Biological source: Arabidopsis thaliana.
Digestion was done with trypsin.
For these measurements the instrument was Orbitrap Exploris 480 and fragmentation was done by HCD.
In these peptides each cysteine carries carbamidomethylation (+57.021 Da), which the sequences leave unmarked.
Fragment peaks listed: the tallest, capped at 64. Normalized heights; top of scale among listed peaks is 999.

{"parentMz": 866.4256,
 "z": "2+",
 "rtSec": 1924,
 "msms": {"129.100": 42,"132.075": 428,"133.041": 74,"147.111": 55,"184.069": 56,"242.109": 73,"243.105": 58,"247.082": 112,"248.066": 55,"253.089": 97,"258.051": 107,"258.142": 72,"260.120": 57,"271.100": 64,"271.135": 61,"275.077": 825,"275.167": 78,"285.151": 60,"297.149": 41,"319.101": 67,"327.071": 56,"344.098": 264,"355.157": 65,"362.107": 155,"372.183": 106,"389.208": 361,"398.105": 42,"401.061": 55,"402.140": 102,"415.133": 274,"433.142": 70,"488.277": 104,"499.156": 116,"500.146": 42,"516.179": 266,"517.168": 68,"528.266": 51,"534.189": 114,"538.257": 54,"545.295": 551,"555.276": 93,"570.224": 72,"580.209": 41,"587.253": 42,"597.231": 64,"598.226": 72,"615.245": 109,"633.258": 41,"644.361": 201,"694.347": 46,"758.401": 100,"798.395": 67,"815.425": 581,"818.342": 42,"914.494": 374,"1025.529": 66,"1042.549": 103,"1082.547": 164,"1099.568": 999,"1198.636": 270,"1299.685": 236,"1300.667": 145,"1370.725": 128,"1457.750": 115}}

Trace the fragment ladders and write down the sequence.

The neutral mass of the precursor (m/z 866.4256, 2+) is 1730.837 Da.

y ladder from the C-terminus, baseline water + proton = 19.018:
y1 147.111: +128.093 = K
y2 275.167: +128.056 = Q
y3 389.208: +114.041 = N
y4 488.277: +99.069 = V
y5 545.295: +57.018 = G
y6 644.361: +99.066 = V
y7 758.401: +114.040 = N
y8 815.425: +57.024 = G
y9 914.494: +99.069 = V
y10 1042.549: +128.055 = Q
y11 1099.568: +57.019 = G
y12 1198.636: +99.068 = V
y13 1299.685: +101.049 = T
y14 1370.725: +71.040 = A
y15 1457.750: +87.025 = S
MH+ minus the last y ion: 274.09 = unidentified residues

b series, N-terminal residue first, counted from a proton (1.007):
b2 275.077: +274.070 = a gap consistent with C(+57.02) + N
b3 362.107: +87.030 = S
b4 433.142: +71.035 = A
b5 534.189: +101.047 = T
b6 633.258: +99.069 = V
b8 818.342: +185.084 = a gap consistent with A + N, or G + Q

So far the sequence reads {274.070}SATVGQVGNVGVNQK, with masses in place of the unread parts.

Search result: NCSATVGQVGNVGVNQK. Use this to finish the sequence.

- NC(+57.02): calculated 274.074, observed 274.070
Peptide mass: 1730.837 Da (calculated).

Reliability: 0.99
What each peak is:
  1099.57 y11
  275.08 b2
  815.43 y8
  545.30 y5
  914.49 y9
  389.21 y3
  415.13 b4-H2O
  1198.64 y12
  516.18 b5-H2O
  344.10 b3-H2O
  1299.69 y13
  644.36 y6
  1082.55 y11-NH3
  362.11 b3
  1370.73 y14
  1457.75 y15
  534.19 b5
  247.08 a2
  615.25 b6-H2O
  258.05 b2-NH3
  372.18 y3-NH3
  488.28 y4
  1042.55 y10
  758.40 y7
  275.17 y2
  133.04 immonium C(cam)
  242.11 SAT-H2O internal
  258.14 y2-NH3
  433.14 b4
  517.17 b5-NH3
  319.10 CSA internal
  798.40 y8-NH3
  1025.53 y10-NH3
  271.14 VGN internal
  285.15 VGQ internal
  243.11 NQ internal
  260.12 SAT internal
  248.07 CS internal
  147.11 y1
  528.27 y5-NH3
  129.10 y1-H2O
  818.34 b8
  633.26 b6